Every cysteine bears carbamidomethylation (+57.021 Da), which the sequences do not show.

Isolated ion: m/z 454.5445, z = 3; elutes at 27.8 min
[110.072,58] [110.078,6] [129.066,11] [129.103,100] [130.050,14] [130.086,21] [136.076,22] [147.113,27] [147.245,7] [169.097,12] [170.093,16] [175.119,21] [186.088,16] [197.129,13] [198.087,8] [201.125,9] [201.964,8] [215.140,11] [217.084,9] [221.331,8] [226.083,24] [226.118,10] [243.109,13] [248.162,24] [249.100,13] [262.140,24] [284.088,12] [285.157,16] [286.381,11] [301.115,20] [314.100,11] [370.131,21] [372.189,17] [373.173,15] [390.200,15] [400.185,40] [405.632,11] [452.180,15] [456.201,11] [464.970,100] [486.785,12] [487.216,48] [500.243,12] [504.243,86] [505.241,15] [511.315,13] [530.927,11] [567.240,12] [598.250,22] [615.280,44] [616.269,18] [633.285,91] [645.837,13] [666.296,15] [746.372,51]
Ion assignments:
147.11	y1
262.14	y2
390.20	y3
504.24	y4
633.29	y5
746.37	y6
285.16	b3
400.19	b4
487.22	b5
130.09	y1-NH3
372.19	y3-H2O
373.17	y3-NH3
615.28	y5-H2O
598.25	b6-H2O
129.10	a2
186.09	internal-GQ
217.08	internal-SE
243.11	internal-NQ
301.12	internal-GQD
Putative peptide: VGQDSELENQDK [0.99]
Mods: none
Calculated monoisotopic mass: 1360.6107 Da
Share of listed intensity explained: 53%
Bonds covered: 9 of 11
Source protein: Cytoplasmic dynein 1 intermediate chain 1 (DYNC1I1, O14576)
Position in protein: 193-204
Organism: Homo sapiens
Observed mass: 1360.612 Da
Order taken from the database: V1-Q3

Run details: Material from Homo sapiens was analysed. The peptides result from digestion with trypsin. The fragments were produced by HCD.